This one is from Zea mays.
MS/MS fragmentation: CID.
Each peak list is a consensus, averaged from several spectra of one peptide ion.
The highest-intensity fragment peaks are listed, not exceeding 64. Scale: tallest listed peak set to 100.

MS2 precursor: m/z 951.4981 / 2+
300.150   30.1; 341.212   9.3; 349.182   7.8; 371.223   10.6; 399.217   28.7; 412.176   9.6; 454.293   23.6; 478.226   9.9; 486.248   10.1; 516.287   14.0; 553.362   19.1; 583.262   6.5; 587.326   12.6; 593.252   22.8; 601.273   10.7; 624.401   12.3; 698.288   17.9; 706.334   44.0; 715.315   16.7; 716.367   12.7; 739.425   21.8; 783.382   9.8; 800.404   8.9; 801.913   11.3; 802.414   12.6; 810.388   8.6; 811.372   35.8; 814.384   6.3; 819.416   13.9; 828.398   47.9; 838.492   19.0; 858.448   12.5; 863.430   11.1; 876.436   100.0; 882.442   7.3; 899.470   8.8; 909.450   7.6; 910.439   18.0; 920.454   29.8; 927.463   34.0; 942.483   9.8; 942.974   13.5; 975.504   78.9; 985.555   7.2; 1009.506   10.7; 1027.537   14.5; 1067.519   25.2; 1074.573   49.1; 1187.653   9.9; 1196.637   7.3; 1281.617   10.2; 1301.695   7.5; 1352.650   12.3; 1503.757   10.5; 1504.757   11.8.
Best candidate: GELVSDNLVVGIIDEAMK, probability 99%
Calculated monoisotopic mass: 1900.9816 Da
Intensity explained: 72%
Order not fixed by the main ion series: G1-E2, A16-K18
Fragment annotation:
300.150   30.1 b(3); 341.212   9.3 unknown; 349.182   7.8 y(3); 371.223   10.6 a(4); 399.217   28.7 b(4); 412.176   9.6 unknown; 454.293   23.6 unknown; 478.226   9.9 y(4); 486.248   10.1 b(5); 516.287   14.0 unknown; 553.362   19.1 unknown; 583.262   6.5 b(6)-H2O; 587.326   12.6 unknown; 593.252   22.8 y(5); 601.273   10.7 b(6); 624.401   12.3 unknown; 698.288   17.9 b(7)-NH3; 706.334   44.0 y(6); 715.315   16.7 b(7); 716.367   12.7 unknown; 739.425   21.8 unknown; 783.382   9.8 unknown; 800.404   8.9 a(8); 801.913   11.3 y(15)²⁺; 802.414   12.6 y(15)²⁺ isotope; 810.388   8.6 b(8)-H2O; 811.372   35.8 b(8)-NH3; 814.384   6.3 unknown; 819.416   13.9 y(7); 828.398   47.9 b(8); 838.492   19.0 unknown; 858.448   12.5 y(16)²⁺; 863.430   11.1 unknown; 876.436   100.0 y(8); 882.442   7.3 unknown; 899.470   8.8 a(9); 909.450   7.6 b(9)-H2O; 910.439   18.0 b(9)-NH3; 920.454   29.8 unknown; 927.463   34.0 b(9); 942.483   9.8 precursor-H2O²⁺; 942.974   13.5 precursor-NH3²⁺; 975.504   78.9 y(9); 985.555   7.2 unknown; 1009.506   10.7 b(10)-NH3; 1027.537   14.5 unknown; 1067.519   25.2 unknown; 1074.573   49.1 y(10); 1187.653   9.9 y(11); 1196.637   7.3 b(12); 1281.617   10.2 unknown; 1301.695   7.5 y(12); 1352.650   12.3 unknown; 1503.757   10.5 y(14); 1504.757   11.8 y(14) isotope.